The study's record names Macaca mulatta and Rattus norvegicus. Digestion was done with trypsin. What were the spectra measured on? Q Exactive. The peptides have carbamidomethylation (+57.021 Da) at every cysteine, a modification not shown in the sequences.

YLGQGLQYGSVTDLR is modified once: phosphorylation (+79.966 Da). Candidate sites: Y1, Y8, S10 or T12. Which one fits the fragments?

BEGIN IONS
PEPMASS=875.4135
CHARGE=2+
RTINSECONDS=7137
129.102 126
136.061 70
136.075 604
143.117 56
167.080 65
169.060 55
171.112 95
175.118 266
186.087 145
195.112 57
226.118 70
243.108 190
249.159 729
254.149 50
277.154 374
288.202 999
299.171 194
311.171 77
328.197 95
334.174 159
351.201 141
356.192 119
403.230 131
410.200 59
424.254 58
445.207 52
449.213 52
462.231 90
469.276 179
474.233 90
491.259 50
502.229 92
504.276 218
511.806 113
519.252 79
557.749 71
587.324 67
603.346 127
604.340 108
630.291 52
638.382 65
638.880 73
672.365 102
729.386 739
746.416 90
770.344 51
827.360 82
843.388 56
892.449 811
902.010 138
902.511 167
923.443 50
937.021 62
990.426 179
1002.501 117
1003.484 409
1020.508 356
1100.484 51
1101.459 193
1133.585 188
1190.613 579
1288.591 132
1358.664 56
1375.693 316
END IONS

Placement on S10 fits y6 at 770.344 and y7 at 827.360; placement on Y8 does not. Evidence: y4 at 504.276 and y5 at 603.346. Fits S10. Does not fit T12. Ion evidence (b2 at 277.154, b3 at 334.174 and y8 at 990.426) fits S10, not Y1. Result: site S10, YLGQGLQYGS(ph)VTDLR.

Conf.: 0.99
Annotated peaks: 288.202 is y2; 892.449 is y8-98; 729.386 is y7-98; 249.159 is a2; 136.075 is Imm-Y; 1190.613 is y11-98; 277.154 is b2; 1020.508 is y9-98; 1375.693 is y13-98; 175.118 is y1; 504.276 is y4; 299.171 is internal LGQ; 1101.459 is y9-17; 243.108 is internal GQG; 1133.585 is y10-98; 990.426 is y8; 334.174 is b3; 186.087 is internal GQ; 1288.591 is y11; 403.230 is y3; 603.346 is y5; 356.192 is internal LGQG; 672.365 is y6-98; 171.112 is internal LG; 502.229 is b5-17; 462.231 is b4; 827.360 is y7; 519.252 is b5; 143.117 is internal LG-28; 445.207 is b4-17; 770.344 is y6; 1100.484 is y9-18; 491.259 is a5